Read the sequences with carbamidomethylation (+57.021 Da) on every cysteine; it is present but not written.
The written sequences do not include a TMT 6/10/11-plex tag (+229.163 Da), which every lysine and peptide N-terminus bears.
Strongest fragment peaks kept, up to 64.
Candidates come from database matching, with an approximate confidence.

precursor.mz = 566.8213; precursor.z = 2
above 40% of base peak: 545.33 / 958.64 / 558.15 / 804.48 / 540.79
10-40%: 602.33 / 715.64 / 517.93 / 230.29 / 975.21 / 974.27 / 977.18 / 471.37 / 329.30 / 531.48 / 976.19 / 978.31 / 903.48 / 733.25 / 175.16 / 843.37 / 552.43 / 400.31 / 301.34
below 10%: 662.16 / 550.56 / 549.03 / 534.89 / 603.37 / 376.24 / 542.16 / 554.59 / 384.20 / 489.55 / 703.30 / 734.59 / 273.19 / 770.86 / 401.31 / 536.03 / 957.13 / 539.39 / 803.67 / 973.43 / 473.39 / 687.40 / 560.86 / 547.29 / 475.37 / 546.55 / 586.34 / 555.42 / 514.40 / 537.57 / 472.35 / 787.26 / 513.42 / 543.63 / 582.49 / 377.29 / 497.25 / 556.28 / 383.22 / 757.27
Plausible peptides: {"VAAMLQDR": "99%"}
Molecular formula: C45[13C]4H86N13[15N]O14S; Theoretical neutral mass: 1131.6273 Da; Precursor mass error: +0.6 ppm; Intensity explained: 47%; Protein's organism: Homo sapiens; Neutral mass: 1131.628 Da
Ions assigned: 175.16 y1, 531.48 y4, 662.16 y5, 733.25 y6, 804.48 y7, 329.30 b1, 400.31 b2, 471.37 b3, 602.33 b4, 715.64 b5, 843.37 b6, 958.64 b7, 273.19 y2-NH3, 513.42 y4-H2O, 514.40 y4-NH3, 301.34 a1, 558.15 precursor-H2O²⁺, 472.35 b3 iso1, 603.37 b4 iso1

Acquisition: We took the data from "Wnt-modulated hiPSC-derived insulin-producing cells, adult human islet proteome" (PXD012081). The sample was taken from Homo sapiens. Recorded for this sample: run type: fraction series; material: hiPSC-derived pancreatic endocrine cells and adult pancreatic islets (mixed in TMT pool); extract: basic pH reversed-phase peptide fraction. Protein cleavage by trypsin. For these measurements the instrument was Orbitrap Fusion and fragmentation was done by CID. Fragment tolerance: 0.5 m/z.